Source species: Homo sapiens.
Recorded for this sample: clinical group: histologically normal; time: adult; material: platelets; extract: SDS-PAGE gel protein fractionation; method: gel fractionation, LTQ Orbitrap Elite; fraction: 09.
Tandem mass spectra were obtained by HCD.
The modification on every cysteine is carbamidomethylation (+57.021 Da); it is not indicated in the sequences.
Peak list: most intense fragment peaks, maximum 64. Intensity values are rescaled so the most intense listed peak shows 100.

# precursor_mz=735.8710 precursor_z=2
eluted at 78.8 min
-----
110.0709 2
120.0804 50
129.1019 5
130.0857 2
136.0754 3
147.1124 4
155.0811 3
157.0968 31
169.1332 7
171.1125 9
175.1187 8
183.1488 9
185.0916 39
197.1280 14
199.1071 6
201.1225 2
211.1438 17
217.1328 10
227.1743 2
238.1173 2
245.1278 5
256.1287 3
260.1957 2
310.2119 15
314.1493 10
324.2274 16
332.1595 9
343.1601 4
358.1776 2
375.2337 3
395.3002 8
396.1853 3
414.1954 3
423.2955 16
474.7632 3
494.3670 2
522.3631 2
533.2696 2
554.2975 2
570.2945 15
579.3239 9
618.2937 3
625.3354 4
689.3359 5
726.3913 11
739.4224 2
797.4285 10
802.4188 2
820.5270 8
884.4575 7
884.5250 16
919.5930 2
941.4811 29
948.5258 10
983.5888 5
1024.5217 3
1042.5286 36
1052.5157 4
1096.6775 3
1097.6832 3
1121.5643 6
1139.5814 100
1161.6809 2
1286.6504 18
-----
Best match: SPFPTGSAFGFSLR, confident, 99%
Modifications: none | Error: -1.9 ppm | Protein match: Integrin alpha-IIb (ITGA2B, P08514) | Position in protein: 440-453 | Protein's organism: Homo sapiens | Measured neutral mass: 1469.727 Da
Annotation:
ion	m/z
y_1	175.1187
y_3	375.2337
y_5	579.3239
y_6	726.3913
y_7	797.4285
y_8	884.4575
y_9	941.4811
y_10	1042.5286
y_11	1139.5814
y_11^2	570.2945
y_12	1286.6504
b_2	185.0916
b_3	332.1595
y_10-H2O	1024.5217
y_11-H2O	1121.5643
b_3-H2O	314.1493
a_2	157.0968
internal PT-CO	171.1125
internal PT	199.1071
internal SL	201.1225
internal PF-CO	217.1328
internal PTG-H2O	238.1173
internal PF	245.1278
internal PTG	256.1287
internal PTGS	343.1601
internal PTGSA	414.1954
Imm-F	120.0804